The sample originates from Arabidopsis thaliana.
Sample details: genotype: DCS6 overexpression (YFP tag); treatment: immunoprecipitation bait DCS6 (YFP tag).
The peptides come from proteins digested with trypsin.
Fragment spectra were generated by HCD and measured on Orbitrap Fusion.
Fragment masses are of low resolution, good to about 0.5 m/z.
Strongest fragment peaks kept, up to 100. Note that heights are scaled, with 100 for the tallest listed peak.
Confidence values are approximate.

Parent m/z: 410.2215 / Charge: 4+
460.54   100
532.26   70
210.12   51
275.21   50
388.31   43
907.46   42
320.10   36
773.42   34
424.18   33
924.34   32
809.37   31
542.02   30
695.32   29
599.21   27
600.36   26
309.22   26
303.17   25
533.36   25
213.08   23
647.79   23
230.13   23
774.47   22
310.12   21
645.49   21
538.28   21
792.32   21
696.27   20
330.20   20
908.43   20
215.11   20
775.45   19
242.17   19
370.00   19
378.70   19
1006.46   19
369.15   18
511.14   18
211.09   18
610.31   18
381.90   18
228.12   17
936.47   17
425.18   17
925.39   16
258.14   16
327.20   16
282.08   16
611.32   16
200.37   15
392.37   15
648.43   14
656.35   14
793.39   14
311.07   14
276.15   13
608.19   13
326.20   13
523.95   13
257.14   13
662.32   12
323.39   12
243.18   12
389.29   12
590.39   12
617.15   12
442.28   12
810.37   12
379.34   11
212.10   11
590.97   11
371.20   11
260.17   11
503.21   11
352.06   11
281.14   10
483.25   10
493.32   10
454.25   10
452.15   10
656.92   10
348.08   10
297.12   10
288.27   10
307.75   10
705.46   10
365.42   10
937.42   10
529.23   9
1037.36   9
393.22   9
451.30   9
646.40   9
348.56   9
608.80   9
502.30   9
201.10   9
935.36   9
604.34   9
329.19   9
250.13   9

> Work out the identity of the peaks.
mz,ion
275.21,y2+ +KK
388.31,y3+ +L
503.21,y4+ +D
378.70,y6++ +RP
460.54,y7++ +Y
542.02,y8++ +Y
656.35,y10++ +DN
228.12,b2+ +QV
327.20,b3+ +V
442.28,b4+ +D
210.12,b2-H2O+
309.22,b3-H2O+
424.18,b4-H2O+
538.28,b5-H2O+
389.29,y3+ M+1

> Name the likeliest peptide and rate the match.
QVVDNYYRPDLKK (99%)

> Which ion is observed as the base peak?
The ion y7++ accounts for m/z 460.54: the last 7 residues (YRPDLKK), charge 2+.

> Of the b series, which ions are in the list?
b2, b3 and b4.